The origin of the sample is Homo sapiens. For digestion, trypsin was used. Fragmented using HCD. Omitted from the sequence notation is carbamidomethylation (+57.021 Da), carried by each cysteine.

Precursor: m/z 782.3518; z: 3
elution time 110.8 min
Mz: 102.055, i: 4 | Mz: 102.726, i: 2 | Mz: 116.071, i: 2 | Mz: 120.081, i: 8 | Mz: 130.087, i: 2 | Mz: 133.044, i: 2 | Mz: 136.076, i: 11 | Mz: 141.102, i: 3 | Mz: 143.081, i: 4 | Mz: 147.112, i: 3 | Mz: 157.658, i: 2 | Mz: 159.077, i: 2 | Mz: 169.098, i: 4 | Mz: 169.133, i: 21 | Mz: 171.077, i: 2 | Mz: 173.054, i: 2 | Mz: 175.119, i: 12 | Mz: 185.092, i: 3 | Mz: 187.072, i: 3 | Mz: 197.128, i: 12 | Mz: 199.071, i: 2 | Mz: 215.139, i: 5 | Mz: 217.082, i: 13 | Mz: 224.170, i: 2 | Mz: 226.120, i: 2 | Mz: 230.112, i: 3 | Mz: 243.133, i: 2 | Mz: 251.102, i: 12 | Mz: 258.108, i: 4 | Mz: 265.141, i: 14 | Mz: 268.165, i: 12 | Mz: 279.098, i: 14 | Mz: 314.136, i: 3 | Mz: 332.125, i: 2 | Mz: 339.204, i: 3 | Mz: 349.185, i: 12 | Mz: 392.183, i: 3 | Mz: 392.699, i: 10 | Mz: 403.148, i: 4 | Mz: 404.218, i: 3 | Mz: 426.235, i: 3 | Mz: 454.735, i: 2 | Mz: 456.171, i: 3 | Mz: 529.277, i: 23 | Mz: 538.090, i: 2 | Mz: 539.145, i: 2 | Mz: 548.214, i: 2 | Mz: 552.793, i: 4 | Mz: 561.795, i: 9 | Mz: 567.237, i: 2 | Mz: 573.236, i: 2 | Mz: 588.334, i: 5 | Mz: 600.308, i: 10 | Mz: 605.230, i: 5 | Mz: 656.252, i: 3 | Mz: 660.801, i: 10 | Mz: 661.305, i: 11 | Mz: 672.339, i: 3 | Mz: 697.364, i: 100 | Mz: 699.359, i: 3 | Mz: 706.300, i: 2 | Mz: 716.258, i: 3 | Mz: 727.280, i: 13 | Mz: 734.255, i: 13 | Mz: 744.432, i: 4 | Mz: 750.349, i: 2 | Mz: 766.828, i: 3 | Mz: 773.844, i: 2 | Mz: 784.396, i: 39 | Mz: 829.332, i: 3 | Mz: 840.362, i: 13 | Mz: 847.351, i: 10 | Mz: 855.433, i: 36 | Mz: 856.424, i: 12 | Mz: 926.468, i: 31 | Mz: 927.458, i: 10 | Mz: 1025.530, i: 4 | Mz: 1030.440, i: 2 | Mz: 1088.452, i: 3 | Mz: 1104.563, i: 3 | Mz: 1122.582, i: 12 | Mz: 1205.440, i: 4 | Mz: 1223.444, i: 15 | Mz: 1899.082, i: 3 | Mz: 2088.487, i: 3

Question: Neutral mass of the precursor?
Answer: M = (m/z − 1.00728) × 3 = 2344.034 Da.

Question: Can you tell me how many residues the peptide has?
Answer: The peptide is 23 residues long.

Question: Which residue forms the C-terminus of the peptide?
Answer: Arginine, R.

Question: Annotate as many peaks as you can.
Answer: 175.119 is y_1+, 529.277 is y_5+, 265.141 is y_5++, 600.308 is y_6+, 697.364 is y_7+, 349.185 is y_7++, 784.396 is y_8+, 392.699 is y_8++, 855.433 is y_9+, 926.468 is y_10+, 1025.530 is y_11+, 1122.582 is y_12+, 561.795 is y_12++, 217.082 is b_2+, 403.148 is b_4+, 605.230 is b_6+, 734.255 is b_7+, 847.351 is b_8+, 1223.444 is b_11+, 454.735 is y_10-H2O++, 1104.563 is y_12-H2O+, 552.793 is y_12-H2O++, 199.071 is b_2-H2O+, 456.171 is b_5-H2O+, 716.258 is b_7-H2O+, 829.332 is b_8-H2O+, 1205.440 is b_11-H2O+, 141.102 is int(PA-CO), 143.081 is int(AA), 159.077 is int(AS), 169.098 is int(PA), 169.133 is int(PV-CO), 185.092 is int(SP), 187.072 is int(EG), 197.128 is int(PV), 215.139 is int(EI-CO), 226.120 is int(PAG), 230.112 is int(AAS), 243.133 is int(EI), 258.108 is int(GEA), 268.165 is int(PVA), 314.136 is int(SEP), 332.125 is int(EAM), 339.204 is int(PVAA), 426.235 is int(PVAAS), 102.055 is imm E, 133.044 is imm C(cam)

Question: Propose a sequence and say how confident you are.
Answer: SEGEAMEICSEPVAASPAPAGER
Reliability: 99%
Alternatives: none

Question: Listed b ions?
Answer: b2, b4, b6, b7, b8 and b11.